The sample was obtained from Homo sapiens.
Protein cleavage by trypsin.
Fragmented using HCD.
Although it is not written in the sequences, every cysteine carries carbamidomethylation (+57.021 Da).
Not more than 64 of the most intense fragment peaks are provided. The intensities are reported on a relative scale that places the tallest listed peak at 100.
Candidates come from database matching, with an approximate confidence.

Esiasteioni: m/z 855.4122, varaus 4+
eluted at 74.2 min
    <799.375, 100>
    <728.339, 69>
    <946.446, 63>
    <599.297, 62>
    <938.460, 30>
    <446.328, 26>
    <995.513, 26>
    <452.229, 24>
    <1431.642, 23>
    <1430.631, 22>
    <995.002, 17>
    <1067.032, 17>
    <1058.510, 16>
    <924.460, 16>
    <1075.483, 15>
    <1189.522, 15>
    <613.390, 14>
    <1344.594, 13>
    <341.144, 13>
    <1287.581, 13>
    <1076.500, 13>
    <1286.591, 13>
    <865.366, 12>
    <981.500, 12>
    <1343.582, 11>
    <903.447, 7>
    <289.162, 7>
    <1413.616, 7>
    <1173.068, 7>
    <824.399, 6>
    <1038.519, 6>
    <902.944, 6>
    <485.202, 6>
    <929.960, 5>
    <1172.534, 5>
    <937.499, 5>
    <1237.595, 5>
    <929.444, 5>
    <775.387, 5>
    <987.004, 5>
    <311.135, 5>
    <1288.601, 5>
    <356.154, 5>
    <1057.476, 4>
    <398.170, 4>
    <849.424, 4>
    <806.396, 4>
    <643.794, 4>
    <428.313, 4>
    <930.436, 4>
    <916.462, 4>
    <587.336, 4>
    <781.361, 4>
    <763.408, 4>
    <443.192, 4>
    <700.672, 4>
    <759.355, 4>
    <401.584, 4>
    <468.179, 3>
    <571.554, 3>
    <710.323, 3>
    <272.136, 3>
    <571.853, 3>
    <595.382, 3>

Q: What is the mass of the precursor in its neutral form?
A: 3417.620 Da, which is the difference m/z − 1.00728 multiplied by 4.

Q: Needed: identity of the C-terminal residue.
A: Residue: arginine (R).

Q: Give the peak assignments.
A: [(799.375, "y6"), (728.339, "y5"), (946.446, "y7"), (599.297, "y4"), (938.460, "b16^2"), (452.229, "y3"), (1431.642, "y12 isotope"), (1430.631, "y12"), (995.002, "b17^2"), (1067.032, "b19^2"), (1058.510, "b19-NH3^2"), (1075.483, "y8"), (1189.522, "y9"), (341.144, "int(PNE)"), (1286.591, "y10"), (865.366, "b7"), (903.447, "b15^2 isotope"), (289.162, "y2"), (1413.616, "y12-NH3"), (1038.519, "b18^2"), (902.944, "b15^2"), (929.960, "b16-NH3^2"), (929.444, "b16-H2O^2"), (356.154, "y5-NH3^2"), (1057.476, "y8-H2O"), (398.170, "int(GPNE)"), (643.794, "y10^2"), (781.361, "y6-H2O"), (710.323, "y5-H2O"), (272.136, "y2-NH3")]

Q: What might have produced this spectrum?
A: DLYDDKDGLRKEELNAISGPNEFAEFYNR, probability 99%

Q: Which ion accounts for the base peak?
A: m/z 799.375 is identified as y6, representing the last 6 residues (AEFYNR), charge 1+.

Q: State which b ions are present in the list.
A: b7, b15, b16, b17, b18 and b19.

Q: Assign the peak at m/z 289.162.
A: m/z 289.162 is identified as y2, representing the last 2 residues (NR), charge 1+.

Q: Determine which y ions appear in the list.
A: y2, y3, y4, y5, y6, y7, y8, y9, y10 and y12.